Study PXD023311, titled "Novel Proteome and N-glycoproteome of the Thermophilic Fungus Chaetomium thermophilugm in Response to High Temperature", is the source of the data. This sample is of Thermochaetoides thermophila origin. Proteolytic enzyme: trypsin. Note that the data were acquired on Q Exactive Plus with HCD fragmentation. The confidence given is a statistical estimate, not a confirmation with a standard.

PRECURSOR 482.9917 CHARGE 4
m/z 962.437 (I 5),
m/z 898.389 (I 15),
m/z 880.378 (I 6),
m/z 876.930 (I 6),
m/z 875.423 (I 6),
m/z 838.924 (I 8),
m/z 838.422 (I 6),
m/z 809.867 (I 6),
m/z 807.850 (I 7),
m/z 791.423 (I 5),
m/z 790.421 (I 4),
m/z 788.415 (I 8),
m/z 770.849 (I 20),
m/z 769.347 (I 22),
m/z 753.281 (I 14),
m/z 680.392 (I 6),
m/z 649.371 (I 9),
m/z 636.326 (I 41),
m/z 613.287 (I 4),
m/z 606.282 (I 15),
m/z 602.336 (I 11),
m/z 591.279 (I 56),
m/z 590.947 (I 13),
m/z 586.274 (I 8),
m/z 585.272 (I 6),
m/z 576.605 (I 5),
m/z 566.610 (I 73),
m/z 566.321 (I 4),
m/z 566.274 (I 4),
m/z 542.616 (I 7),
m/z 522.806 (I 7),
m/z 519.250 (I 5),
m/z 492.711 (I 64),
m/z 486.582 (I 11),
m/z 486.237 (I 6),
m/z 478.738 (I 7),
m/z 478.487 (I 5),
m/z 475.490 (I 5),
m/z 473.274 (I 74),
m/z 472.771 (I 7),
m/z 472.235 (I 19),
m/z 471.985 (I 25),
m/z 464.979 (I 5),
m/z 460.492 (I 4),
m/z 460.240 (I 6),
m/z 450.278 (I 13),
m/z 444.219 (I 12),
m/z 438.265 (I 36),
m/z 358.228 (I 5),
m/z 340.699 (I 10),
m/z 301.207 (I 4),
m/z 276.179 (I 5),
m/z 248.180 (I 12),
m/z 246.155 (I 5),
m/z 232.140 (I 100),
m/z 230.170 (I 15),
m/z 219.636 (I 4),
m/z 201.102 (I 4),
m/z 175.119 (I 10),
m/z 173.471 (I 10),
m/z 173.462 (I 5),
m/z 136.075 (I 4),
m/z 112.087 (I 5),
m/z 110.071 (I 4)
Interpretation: [+229.1629]-QDK[+229.1629]DVSAC[+57.0215]TPDGR plus a sodium ion in place of a proton (+21.982 Da), site not determined
ID confidence: 90%
Protein match: Peroxidase (CTHT_0054130, G0SBM7)
Taxon: Chaetomium thermophilum
Measured neutral mass: 1927.938 Da
Marked peaks:
232.140: y(2)
473.274: b(4)^2
492.711: y(9)^2
230.170: tag ion
175.119: y(1)
478.738: precursor-17^4
522.806: b(5)^2
486.237: y(11)^3
358.228: b(1)
478.487: precursor-18^4
112.087: R-17 immonium
566.321: b(6)^2